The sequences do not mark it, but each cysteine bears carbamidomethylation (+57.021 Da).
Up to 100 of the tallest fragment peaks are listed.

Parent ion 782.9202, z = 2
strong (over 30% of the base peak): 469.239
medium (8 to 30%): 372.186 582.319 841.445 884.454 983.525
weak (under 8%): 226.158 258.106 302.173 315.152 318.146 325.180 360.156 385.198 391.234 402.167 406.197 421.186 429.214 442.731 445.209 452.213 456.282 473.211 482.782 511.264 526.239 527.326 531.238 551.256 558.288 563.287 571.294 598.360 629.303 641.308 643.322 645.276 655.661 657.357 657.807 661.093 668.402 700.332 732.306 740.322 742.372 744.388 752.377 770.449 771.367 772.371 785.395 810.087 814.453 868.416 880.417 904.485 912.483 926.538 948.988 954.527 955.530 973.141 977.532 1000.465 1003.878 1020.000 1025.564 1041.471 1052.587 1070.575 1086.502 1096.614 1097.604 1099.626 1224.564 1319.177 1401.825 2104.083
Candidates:
1. AAPSPFAELVLPPQQ (very likely, 90%)
Calculated monoisotopic mass: 1563.8297 Da | Precursor mass error: -2.5 ppm | Backbone bonds with an ion: 6 of 14 | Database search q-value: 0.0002 | Taxon: Homo sapiens | Precursor neutral mass: 1563.826 Da | Cleavage: one end was not made by the enzyme | Order taken from the database: A1-F6, A7-E8, P13-Q15
Annotation: {"372.19": "y3", "469.24": "y4", "582.32": "y5", "571.29": "b6", "771.37": "b8", "884.45": "b9", "983.53": "b10", "1096.61": "b11", "258.11": "y2-NH3", "452.21": "y4-NH3", "977.53": "y9-NH3", "955.53": "a10", "429.21": "int. PSPF", "445.21": "int. PFAE", "657.36": "int. PFAELV"}

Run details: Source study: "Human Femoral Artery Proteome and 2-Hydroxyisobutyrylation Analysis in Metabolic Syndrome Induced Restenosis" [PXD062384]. The sample was taken from Homo sapiens. For digestion, trypsin was used. Mass spectrometer used: timsTOF Pro. Charge deconvolution was applied to those fragments whose charge was readable.